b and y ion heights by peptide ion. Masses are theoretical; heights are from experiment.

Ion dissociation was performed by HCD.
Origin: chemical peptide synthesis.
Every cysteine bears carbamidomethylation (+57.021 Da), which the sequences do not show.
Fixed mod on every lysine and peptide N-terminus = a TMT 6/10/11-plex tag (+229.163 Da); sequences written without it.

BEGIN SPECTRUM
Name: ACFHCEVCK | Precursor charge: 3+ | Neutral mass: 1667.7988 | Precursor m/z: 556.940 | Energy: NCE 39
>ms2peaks
1. 301.2073 [14] "b1"
2. 373.1863 [46] "b4(2+)"
3. 376.2757 [43] "y1"
4. 453.2016 [32] "b5(2+)"
5. 461.2380 [64] "b2"
6. 517.7229 [42] "b6(2+)"
7. 531.2571 [4] "y6(2+)"
8. 536.3064 [100] "y2"
9. 567.2571 [9] "b7(2+)"
10. 608.3064 [77] "b3"
11. 635.3748 [58] "y3"
12. 745.3653 [31] "b4"
13. 764.4174 [35] "y4"
14. 924.4481 [34] "y5"
END SPECTRUM

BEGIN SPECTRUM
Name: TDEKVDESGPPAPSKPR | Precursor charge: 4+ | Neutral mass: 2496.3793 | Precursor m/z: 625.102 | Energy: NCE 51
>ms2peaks
1. 175.1190 [45] "y1"
2. 272.1717 [37] "y2"
3. 331.2179 [18] "b1"
4. 407.2608 [13] "y5(2+)"
5. 442.7794 [2] "y6(2+)"
6. 446.2448 [83] "b2"
7. 466.7763 [61] "b4(2+)"
8. 491.3058 [14] "y7(2+)"
9. 516.3105 [20] "b5(2+)"
10. 539.8322 [4] "y8(2+)"
11. 568.3429 [3] "y9(2+)"
12. 573.8240 [100] "b6(2+)"
13. 575.2874 [37] "b3"
14. 638.3453 [32] "b7(2+)"
15. 681.8613 [22] "b8(2+)"
16. 710.3720 [15] "b9(2+)"
17. 716.4617 [6] "y4"
18. 758.8984 [3] "b10(2+)"
19. 813.5144 [42] "y5"
20. 884.5515 [14] "y6"
21. 932.5453 [2] "b4"
22. 981.6043 [39] "y7"
23. 1078.6571 [8] "y8"
24. 1135.6785 [4] "y9"
25. 1146.6406 [4] "b6"
26. 1222.7106 [4] "y10"
27. 1351.7532 [2] "y11"
28. 1466.7800 [2] "y12"
END SPECTRUM

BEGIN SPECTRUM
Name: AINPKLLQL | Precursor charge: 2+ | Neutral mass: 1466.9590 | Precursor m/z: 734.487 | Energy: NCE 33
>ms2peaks
1. 260.1605 [4] "y2"
2. 301.2073 [33] "b1"
3. 373.2445 [2] "y3"
4. 414.2914 [30] "b2"
5. 470.8233 [1] "y6(2+)"
6. 491.8261 [22] "b5(2+)"
7. 528.3343 [42] "b3"
8. 548.3682 [55] "b6(2+)"
9. 604.9102 [91] "b7(2+)"
10. 668.9395 [100] "b8(2+)"
11. 843.5865 [3] "y5"
12. 940.6393 [32] "y6"
13. 982.6450 [2] "b5"
14. 1054.6823 [21] "y7"
15. 1095.7290 [3] "b6"
16. 1167.7662 [11] "y8"
17. 1208.8131 [4] "b7"
END SPECTRUM

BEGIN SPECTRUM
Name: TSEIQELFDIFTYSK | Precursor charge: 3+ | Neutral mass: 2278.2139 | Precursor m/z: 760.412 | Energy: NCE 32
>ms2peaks
1. 376.2757 [54] "y1"
2. 463.3078 [100] "y2"
3. 547.2925 [20] "b3"
4. 626.3711 [71] "y3"
5. 660.3766 [35] "b4"
6. 727.4188 [64] "y4"
7. 788.4351 [39] "b5"
8. 874.4872 [71] "y5"
9. 917.4777 [92] "b6"
10. 987.5712 [7] "y6"
11. 1030.5618 [36] "b7"
12. 1102.5981 [11] "y7"
13. 1177.6302 [14] "b8"
14. 1249.6666 [6] "y8"
15. 1292.6571 [58] "b9"
16. 1405.7412 [8] "b10"
END SPECTRUM

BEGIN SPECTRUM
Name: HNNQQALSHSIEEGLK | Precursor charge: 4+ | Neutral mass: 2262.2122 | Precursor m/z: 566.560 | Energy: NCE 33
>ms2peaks
1. 241.1397 [21] "b2(2+)"
2. 298.1611 [39] "b3(2+)"
3. 362.1904 [35] "b4(2+)"
4. 367.2291 [23] "b1"
5. 376.2757 [100] "y1"
6. 426.2197 [36] "b5(2+)"
7. 449.5636 [22] "b10(3+)"
8. 461.7383 [13] "b6(2+)"
9. 481.2720 [15] "b2"
10. 489.3598 [21] "y2"
11. 530.2725 [7] "b12(3+)"
12. 546.3813 [53] "y3"
13. 571.3243 [9] "y8(2+)"
14. 595.3150 [23] "b3"
15. 614.8404 [13] "y9(2+)"
16. 671.3824 [8] "y10(2+)"
17. 673.8418 [17] "b10(2+)"
18. 675.4238 [42] "y4"
19. 706.9009 [18] "y11(2+)"
20. 723.3735 [11] "b4"
21. 770.9302 [11] "y12(2+)"
22. 794.9051 [12] "b12(2+)"
23. 804.4664 [41] "y5"
24. 887.9371 [9] "b14(2+)"
25. 917.5505 [13] "y6"
26. 1004.5825 [17] "y7"
END SPECTRUM

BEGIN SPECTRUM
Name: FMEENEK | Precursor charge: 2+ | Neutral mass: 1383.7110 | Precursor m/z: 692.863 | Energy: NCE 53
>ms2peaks
1. 376.2757 [23] "y1"
2. 377.2386 [100] "b1"
3. 505.3183 [10] "y2"
4. 508.2791 [37] "b2"
5. 619.3613 [4] "y3"
6. 637.3217 [24] "b3"
7. 748.4039 [3] "y4"
8. 766.3643 [10] "b4"
9. 880.4072 [4] "b5"
END SPECTRUM

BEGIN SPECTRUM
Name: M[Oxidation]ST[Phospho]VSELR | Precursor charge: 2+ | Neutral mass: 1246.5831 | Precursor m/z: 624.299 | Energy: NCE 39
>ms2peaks
1. 175.1190 [45] "y1"
2. 288.2030 [100] "y2"
3. 377.2056 [6] "b1"
4. 417.2456 [5] "y3"
5. 464.2376 [2] "b2"
6. 504.2776 [13] "y4"
7. 603.3461 [23] "y5"
8. 784.3600 [1] "y6"
END SPECTRUM

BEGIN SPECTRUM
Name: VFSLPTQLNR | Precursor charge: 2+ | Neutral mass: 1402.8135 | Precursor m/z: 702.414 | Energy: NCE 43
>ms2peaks
1. 175.1190 [66] "y1"
2. 289.1619 [13] "y2"
3. 329.2386 [86] "b1"
4. 402.2459 [11] "y3"
5. 476.3070 [48] "b2"
6. 530.3045 [6] "y4"
7. 563.3391 [100] "b3"
8. 631.3522 [4] "y5"
9. 676.4232 [81] "b4"
10. 728.4050 [38] "y6"
11. 773.4759 [4] "b5"
12. 841.4890 [11] "y7"
13. 874.5236 [11] "b6"
14. 928.5211 [19] "y8"
15. 1002.5822 [7] "b7"
16. 1075.5895 [32] "y9"
END SPECTRUM

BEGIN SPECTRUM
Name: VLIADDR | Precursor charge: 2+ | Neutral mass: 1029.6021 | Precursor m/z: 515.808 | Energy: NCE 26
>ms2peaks
1. 175.1190 [22] "y1"
2. 290.1459 [97] "y2"
3. 329.2386 [7] "b1"
4. 442.3227 [5] "b2"
5. 555.4067 [6] "b3"
6. 589.2940 [1] "y5"
7. 626.4438 [3] "b4"
8. 702.3781 [7] "y6"
9. 741.4708 [100] "b5"
10. 856.4977 [20] "b6"
END SPECTRUM